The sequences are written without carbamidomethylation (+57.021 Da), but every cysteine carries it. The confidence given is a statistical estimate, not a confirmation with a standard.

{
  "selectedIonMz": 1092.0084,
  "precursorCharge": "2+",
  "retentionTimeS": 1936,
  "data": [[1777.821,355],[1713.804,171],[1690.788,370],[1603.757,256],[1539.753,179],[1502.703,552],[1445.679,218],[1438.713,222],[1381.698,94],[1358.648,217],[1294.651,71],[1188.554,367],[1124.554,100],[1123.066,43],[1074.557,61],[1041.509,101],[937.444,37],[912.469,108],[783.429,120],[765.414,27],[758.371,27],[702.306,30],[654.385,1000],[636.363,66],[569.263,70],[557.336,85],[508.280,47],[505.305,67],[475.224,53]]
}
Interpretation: EYLSSTGSGIM[Oxidation]EEEPPEALK (prob. 99%)
Molecular formula: C93H147N21O37S | Calculated mass: 2181.9987 Da | Matched intensity: 89% | Bonds covered: 12 of 19 | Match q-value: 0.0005 | Observed mass: 2182.002 Da | Order not shown by the fragments: E1-L3, G9-I10, P16-K20
Fragment ions:
ion	m/z
y6	654.385
y14	1502.703
y16	1690.788
y10	1188.554
y17	1777.821
y15	1603.757
y14-CH4SO	1438.713
y13	1445.679
y12	1358.648
y15-CH4SO	1539.753
y7	783.429
y8	912.469
y9	1041.509
y10-CH4SO	1124.554
y5	557.336
y12-CH4SO	1294.651
y6-H2O	636.363
b4-H2O	475.224
internal-PPEAL	508.280
y18-NH3^2+	937.444
y7-H2O	765.414

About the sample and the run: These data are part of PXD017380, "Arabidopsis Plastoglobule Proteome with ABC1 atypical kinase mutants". Sample origin: Arabidopsis thaliana. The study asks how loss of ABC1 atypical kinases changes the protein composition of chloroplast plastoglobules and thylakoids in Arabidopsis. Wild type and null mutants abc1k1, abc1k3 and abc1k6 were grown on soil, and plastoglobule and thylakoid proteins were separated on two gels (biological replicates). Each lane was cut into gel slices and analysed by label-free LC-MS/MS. Digested with trypsin. Spectra from Q Exactive.